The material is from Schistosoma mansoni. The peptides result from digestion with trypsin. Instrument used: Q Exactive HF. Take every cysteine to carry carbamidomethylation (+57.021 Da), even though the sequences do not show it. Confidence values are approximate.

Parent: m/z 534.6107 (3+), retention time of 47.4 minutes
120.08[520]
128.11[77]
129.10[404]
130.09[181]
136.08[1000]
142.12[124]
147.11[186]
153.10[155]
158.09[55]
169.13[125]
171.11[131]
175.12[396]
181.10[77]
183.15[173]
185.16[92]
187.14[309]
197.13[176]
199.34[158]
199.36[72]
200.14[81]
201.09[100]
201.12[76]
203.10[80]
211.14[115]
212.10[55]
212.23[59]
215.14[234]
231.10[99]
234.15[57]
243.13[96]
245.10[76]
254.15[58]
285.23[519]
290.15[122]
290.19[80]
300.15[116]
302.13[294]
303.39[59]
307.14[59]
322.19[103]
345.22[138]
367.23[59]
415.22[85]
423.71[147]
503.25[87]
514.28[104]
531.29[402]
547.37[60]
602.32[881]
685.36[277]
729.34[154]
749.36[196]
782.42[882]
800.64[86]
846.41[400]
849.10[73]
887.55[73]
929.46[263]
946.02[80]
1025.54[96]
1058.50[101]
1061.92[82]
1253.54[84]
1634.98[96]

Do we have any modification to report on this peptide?
Yes. To report: oxidation on M9.

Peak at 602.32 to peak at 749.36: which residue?
The interval measures 147.04 and matches methionine (M) with oxidation, residue mass 147.04.

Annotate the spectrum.
782.42 y8-CH4SO, 602.32 y6, 531.29 y5, 846.41 y8, 175.12 y1, 187.14 a2, 302.13 int(TEA), 685.36 y7-CH4SO, 215.14 b2, 749.36 y7, 197.13 b2-H2O, 423.71 y8^2+, 345.22 y3, 300.15 int(EAV), 514.28 b5, 415.22 b4, 158.09 y1-NH3

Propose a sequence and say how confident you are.
LTEAVIEPM(ox)AGEGLR
Confidence: 99%